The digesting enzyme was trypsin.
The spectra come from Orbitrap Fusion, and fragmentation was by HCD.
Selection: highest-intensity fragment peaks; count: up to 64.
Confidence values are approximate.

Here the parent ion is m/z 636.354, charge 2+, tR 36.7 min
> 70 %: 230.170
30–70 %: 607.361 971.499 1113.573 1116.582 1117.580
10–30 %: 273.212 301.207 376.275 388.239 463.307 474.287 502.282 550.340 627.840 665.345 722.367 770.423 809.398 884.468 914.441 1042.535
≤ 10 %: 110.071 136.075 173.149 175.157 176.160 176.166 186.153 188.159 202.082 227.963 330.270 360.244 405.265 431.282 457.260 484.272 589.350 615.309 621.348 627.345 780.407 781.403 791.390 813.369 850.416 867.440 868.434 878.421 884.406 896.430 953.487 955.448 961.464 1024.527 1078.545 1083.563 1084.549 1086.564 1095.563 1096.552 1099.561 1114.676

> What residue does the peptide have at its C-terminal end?
Lysine, written K.

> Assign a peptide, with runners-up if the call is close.
* [+229.1629]-ASNYGSSK[+229.1629]	0.99

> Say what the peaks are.
376.275: y1, 463.307: y2, 550.340: y3, 607.361: y4, 770.423: y5, 884.468: y6, 971.499: y7, 301.207: b1, 388.239: b2, 502.282: b3, 665.345: b4, 722.367: b5, 809.398: b6, 896.430: b7, 589.350: y4-H2O, 867.440: y6-NH3, 953.487: y7-H2O, 484.272: b3-H2O, 791.390: b6-H2O, 878.421: b7-H2O, 273.212: a1, 360.244: a2, 474.287: a3, 781.403: a6, 868.434: a7, 627.345: parent-H2O(2+), 627.840: parent-NH3(2+), 202.082: SN internal, 136.075: Y immonium, 230.170: whole tag

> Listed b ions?
b1, b2, b3, b4, b5, b6 and b7.

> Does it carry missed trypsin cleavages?
No.

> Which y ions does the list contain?
y1, y2, y3, y4, y5, y6 and y7.

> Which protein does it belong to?
1-Acylglycerol-3-phosphate O-acyltransferase 3, isoform E (Agpat3, D5AEK7), residues 386 to 393.